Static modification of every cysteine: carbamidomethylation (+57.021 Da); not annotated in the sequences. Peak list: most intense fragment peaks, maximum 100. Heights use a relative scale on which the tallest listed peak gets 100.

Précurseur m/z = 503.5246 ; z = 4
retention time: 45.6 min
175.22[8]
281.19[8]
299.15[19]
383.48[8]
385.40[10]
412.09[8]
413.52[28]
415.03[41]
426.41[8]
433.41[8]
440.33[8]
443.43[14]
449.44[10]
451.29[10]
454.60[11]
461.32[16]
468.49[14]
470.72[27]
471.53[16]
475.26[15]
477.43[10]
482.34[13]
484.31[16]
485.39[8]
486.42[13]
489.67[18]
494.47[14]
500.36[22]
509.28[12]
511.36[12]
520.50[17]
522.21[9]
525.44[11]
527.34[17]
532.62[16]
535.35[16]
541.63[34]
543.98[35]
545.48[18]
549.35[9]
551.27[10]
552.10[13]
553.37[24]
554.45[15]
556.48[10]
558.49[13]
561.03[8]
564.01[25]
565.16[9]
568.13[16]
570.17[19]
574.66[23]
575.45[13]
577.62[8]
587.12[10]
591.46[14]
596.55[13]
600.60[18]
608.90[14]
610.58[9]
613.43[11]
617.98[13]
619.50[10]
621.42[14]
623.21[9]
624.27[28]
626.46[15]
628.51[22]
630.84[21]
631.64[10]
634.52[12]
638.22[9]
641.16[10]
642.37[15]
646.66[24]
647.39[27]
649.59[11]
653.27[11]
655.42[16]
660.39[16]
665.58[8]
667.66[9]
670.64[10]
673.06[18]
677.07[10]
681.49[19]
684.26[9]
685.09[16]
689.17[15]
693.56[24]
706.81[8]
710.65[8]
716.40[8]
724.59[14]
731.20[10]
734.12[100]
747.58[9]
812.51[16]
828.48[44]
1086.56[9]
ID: LKTSPVEGLSGNPADLEKR, probability 0.99
PTMs: none | Mass error: -2.6 ppm | Bond coverage: 9 of 18 | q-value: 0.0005 | Protein match: Calcium-transporting ATPase (ATP2B4, A0ABM5G715) | Location: 59-77 | Measured neutral mass: 2010.069 Da | Residues the ladder does not order: L1-V6, E7-G8, G11-N12, L16-K18
Explained peaks:
- 175.22: y1
- 545.48: y4
- 660.39: y5
- 828.48: y7
- 415.03: y7²⁺
- 500.36: y9²⁺
- 1086.56: y10
- 543.98: y10²⁺
- 600.60: y11²⁺
- 693.56: y13²⁺
- 626.46: b6
- 812.51: b8
- 641.16: b13²⁺
- 734.12: b15²⁺
- 412.09: b4-H2O
- 509.28: b5-H2O
- 527.34: b5 or y4-H2O

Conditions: Organism of origin: Pogona vitticeps. Digestion was done with trypsin. Instrument | Orbitrap Fusion Lumos. Expect fragment mass errors of up to 0.5 m/z.